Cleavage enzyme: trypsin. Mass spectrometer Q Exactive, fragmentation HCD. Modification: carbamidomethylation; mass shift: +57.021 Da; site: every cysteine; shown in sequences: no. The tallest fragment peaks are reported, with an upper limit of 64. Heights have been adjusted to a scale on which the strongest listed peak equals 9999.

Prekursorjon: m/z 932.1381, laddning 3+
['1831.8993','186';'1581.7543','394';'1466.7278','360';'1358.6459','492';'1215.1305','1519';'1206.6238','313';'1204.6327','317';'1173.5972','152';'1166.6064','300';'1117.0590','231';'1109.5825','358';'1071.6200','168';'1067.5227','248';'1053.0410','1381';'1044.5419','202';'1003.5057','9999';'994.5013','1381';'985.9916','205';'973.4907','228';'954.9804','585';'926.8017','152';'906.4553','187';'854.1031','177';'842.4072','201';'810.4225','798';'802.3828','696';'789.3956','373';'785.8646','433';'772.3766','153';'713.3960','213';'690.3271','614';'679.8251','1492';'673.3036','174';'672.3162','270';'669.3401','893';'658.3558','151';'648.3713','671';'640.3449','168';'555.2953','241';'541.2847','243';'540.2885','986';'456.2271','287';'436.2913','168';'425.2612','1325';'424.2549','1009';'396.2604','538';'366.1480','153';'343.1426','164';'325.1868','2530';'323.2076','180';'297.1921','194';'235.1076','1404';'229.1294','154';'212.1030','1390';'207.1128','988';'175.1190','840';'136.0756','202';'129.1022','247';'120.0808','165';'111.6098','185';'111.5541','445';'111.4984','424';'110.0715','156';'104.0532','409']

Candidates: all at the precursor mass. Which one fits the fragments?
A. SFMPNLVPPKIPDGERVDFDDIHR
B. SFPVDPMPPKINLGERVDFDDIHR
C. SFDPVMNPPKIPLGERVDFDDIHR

Answer: A
Count of matched b and y ions: 19 for A, 7 for B and 7 for C.

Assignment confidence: confident
Peak annotations:
* 175.1190 = y1
* 425.2612 = y3
* 540.2885 = y4
* 802.3828 = y6
* 1358.6459 = y11
* 679.8251 = y11(2+)
* 785.8646 = y13(2+)
* 842.4072 = y14(2+)
* 906.4553 = y15(2+)
* 954.9804 = y16(2+)
* 1003.5057 = y17(2+)
* 1053.0410 = y18(2+)
* 1109.5825 = y19(2+)
* 1166.6064 = y20(2+)
* 1215.1305 = y21(2+)
* 810.4225 = y21(3+)
* 854.1031 = y22(3+)
* 235.1076 = b2
* 366.1480 = b3
* 690.3271 = b6
* 789.3956 = b7
* 994.5013 = y17-H2O(2+)
* 1206.6238 = y21-NH3(2+)
* 672.3162 = b6-H2O
* 673.3036 = b6-NH3
* 207.1128 = a2
* 212.1030 = internal-PN
* 323.2076 = internal-PPK
* 325.1868 = internal-PNL
* 343.1426 = internal-MPN
* 424.2549 = internal-PNLV
* 436.2913 = internal-PPKI
* 456.2271 = internal-MPNL
* 648.3713 = internal-PPKIPD
* 104.0532 = imm(M)
* 110.0715 = imm(H)
* 120.0808 = imm(F)